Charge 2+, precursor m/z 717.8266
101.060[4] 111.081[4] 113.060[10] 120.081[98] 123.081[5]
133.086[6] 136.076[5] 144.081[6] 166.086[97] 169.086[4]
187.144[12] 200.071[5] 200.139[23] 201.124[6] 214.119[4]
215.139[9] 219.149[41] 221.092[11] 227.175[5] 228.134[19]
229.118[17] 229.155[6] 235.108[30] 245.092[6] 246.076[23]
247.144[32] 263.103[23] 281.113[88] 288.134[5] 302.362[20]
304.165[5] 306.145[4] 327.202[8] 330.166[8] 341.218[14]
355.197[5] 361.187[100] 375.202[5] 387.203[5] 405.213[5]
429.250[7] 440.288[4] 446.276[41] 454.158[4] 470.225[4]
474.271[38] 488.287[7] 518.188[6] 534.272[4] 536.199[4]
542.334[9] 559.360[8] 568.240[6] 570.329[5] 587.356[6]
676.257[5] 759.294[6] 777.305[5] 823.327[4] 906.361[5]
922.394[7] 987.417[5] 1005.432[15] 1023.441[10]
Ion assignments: y1 (166.086); y2 (281.113); b2 (247.144); b3 (304.165); b4 (405.213); y2-H2O (263.103); b4-H2O (387.203); b5-H2O (534.272); b9-H2O (922.394); b10-H2O (1023.441); a2 (219.149); int(TI-CO) (187.144); int(ID-CO) (201.124); int(TI) (215.139); int(ID) (229.118); int(FGT-H2O) (288.134); int(FGT) (306.145); int(TID) (330.166); immonium F (120.081)
Leading candidate: VFGTFDDGTTIDF
Chance of being right: 0.90
Also possible: n/a
Error: +2.5 ppm; Share of listed intensity explained: 48%; Protein match: VirK protein (C3928_04335, A0A0C9PG21); Position in protein: 61-73; Observed mass: 1433.639 Da; Specificity: one end was not made by the enzyme

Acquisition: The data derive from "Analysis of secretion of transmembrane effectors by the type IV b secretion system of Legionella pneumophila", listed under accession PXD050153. The analysed material came from Legionella pneumophila. Protein digestion was performed with trypsin. Fragmentation by HCD; spectra measured on Q Exactive.